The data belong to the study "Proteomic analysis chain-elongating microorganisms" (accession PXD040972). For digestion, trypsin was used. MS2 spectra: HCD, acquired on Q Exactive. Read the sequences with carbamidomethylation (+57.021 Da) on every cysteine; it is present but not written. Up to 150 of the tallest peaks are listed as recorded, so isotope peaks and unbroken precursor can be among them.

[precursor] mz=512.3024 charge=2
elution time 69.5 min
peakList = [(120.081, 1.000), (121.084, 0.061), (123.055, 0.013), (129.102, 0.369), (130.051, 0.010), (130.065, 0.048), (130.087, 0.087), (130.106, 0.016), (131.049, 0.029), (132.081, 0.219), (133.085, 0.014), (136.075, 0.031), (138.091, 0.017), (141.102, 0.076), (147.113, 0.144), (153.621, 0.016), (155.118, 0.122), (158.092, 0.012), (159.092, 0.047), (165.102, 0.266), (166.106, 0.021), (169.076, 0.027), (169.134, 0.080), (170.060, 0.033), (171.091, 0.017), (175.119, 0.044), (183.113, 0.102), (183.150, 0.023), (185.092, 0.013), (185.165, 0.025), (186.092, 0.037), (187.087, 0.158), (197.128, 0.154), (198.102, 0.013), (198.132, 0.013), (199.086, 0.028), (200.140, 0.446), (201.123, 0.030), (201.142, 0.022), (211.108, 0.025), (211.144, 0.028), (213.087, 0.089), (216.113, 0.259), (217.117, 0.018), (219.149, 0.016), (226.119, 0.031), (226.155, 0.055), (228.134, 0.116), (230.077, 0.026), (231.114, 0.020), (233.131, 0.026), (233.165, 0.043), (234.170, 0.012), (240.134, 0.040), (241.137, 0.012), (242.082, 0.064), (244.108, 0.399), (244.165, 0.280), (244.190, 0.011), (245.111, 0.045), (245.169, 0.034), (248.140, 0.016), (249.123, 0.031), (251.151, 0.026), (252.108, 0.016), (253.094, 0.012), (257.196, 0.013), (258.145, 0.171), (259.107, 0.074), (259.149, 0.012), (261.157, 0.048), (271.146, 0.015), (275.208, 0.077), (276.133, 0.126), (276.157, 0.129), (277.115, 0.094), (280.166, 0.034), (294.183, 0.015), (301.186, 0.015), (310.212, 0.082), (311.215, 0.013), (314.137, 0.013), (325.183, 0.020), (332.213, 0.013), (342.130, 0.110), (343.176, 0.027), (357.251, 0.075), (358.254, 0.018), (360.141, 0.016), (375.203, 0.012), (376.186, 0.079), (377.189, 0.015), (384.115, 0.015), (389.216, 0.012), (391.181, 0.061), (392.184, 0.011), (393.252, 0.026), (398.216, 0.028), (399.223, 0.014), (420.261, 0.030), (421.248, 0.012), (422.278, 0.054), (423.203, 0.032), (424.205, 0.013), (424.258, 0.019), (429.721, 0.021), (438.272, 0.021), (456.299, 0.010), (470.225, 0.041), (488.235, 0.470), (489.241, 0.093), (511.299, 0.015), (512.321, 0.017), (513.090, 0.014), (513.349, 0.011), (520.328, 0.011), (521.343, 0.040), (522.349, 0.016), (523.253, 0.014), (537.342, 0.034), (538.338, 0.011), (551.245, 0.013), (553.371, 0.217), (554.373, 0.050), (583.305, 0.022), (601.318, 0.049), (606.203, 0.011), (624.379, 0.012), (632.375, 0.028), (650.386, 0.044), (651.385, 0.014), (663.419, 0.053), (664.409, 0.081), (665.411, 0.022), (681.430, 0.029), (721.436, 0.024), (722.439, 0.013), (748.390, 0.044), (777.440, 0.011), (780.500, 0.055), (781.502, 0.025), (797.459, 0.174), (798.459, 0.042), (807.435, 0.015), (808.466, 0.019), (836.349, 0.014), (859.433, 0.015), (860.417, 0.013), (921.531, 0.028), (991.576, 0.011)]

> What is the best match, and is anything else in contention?
GWVQPVLPK, 99%

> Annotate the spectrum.
147.113 -> y1 +K | 244.165 -> y2 +P | 357.251 -> y3 +L | 553.371 -> y5 +PV | 681.430 -> y6 +Q | 780.500 -> y7 +V | 244.108 -> b2 +GW | 343.176 -> b3 +V | 129.102 -> y1-H2O | 130.087 -> y1-NH3 | 226.155 -> y2-H2O | 664.409 -> y6-NH3 | 216.113 -> a2 | 310.212 -> int PVL | 424.258 -> int VQPV | 438.272 -> int QPVL | 159.092 -> Imm-W | 217.117 -> a2 isotope | 245.111 -> b2 isotope | 245.169 -> y2 isotope | 311.215 -> int PVL isotope | 358.254 -> y3 isotope | 554.373 -> y5 isotope | 665.411 -> y6-NH3 isotope | 781.502 -> y7 isotope
Likely co-fragmented peptide: NIFEVFKK (2+, m/z 512.79): 228.134 -> b2 | 275.208 -> y2 | 375.203 -> b3 | 422.278 -> y3 | 521.343 -> y4 | 650.386 -> y5 | 797.459 -> y6